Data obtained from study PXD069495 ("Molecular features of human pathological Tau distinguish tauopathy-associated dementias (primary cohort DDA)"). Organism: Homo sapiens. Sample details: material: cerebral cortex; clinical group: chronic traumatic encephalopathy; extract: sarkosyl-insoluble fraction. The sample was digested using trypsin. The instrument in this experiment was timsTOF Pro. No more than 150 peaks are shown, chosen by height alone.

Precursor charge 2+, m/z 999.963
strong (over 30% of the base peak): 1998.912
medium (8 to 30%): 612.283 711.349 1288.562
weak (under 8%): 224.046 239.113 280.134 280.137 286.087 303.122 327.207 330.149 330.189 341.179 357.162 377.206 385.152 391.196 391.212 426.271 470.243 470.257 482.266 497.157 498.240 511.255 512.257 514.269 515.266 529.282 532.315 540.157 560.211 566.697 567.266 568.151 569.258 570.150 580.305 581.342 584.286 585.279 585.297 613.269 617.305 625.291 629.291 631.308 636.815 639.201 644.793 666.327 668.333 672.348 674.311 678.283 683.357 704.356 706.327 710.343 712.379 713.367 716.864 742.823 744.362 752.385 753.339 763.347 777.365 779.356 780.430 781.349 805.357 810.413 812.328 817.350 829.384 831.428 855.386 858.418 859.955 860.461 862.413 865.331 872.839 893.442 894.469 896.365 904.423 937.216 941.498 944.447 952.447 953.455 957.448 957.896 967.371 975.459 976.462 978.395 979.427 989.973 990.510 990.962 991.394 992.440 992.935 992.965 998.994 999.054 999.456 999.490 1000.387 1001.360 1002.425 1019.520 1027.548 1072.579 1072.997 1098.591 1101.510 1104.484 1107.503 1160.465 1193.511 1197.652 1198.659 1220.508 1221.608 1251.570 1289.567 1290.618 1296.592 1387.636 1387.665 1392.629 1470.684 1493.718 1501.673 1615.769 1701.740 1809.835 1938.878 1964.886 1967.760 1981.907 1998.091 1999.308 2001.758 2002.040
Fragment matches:
y3 +TEK: 377.206
y4 +H: 514.269
y5 +D: 629.291
y7 +GM: 817.350
y8 +C(pam): 991.394
y9 +L: 1104.484
y11 +PS: 1288.562
y11^2: 644.793
y12 +V: 1387.636
y13 +N: 1501.673
y16^2 +C(pam)VI: 944.447
b2 +(pyro)-QC(pam): 286.087
b3 +V: 385.152
b4 +I: 498.240
b5 +N: 612.283
b6 +V: 711.349
y13-17^2: 742.823
b9-18: 990.510
a3: 357.162
a4: 470.243
a5: 584.286
a6: 683.357
p-18^2: 990.962
p: 1998.912
VINV internal: 426.271
y11 13C: 1289.567
Interpretation: (pyro)-QC(pam)VINVPSLC(pam)GMDHTEK
ID confidence: very strong
Other candidates: none in contention
Mods: cyclisation to pyroglutamate on the N-terminus, propionamide on C2 and propionamide on C10
Chemical formula: C83H135N23O28S3
Monoisotopic mass: 1997.9009 Da
Share of listed intensity explained: 66%
Backbone bonds with an ion: 12 of 16
Organism: Homo sapiens